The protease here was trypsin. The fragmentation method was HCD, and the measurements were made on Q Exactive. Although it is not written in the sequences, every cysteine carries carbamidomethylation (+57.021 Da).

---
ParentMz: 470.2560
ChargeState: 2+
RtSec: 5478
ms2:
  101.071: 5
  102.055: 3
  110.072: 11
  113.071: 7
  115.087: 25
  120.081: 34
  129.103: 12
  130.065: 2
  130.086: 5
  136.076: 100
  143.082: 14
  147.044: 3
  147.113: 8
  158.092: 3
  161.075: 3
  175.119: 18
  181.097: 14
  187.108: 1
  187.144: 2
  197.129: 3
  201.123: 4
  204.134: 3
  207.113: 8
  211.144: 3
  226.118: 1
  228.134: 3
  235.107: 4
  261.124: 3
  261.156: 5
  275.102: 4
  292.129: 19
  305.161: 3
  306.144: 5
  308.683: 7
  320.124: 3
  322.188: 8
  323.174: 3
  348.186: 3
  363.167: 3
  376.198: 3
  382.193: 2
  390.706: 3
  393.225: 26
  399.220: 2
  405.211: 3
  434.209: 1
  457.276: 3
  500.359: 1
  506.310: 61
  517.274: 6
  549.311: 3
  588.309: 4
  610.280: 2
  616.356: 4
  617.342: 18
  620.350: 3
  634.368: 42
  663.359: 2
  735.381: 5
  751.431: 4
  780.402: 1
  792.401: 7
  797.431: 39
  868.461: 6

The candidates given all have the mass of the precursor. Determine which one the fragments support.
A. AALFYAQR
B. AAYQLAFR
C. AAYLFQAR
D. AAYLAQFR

Option: B; peptide: AAYQLAFR. Matched b and y fragment ions: 5 for A, 11 for B, 7 for C and 8 for D.

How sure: 0.99
Fragment ions: Q immonium at 101.071, a2 at 115.087, F immonium at 120.081, Y immonium at 136.076, b2 at 143.082, y1-NH3 at 158.092, y1 at 175.119, internal AY-CO at 207.113, internal AY at 235.107, internal YQ at 292.129, y2-NH3 at 305.161, b3 at 306.144, y2 at 322.188, internal AYQ at 363.167, y3-NH3 at 376.198, y6-NH3^2 at 390.706, y3 at 393.225, y6^2 at 399.220, b4 at 434.209, y4 at 506.310, y5-NH3 at 617.342, y5 at 634.368, y6-NH3 at 780.402, y6 at 797.431, y7 at 868.461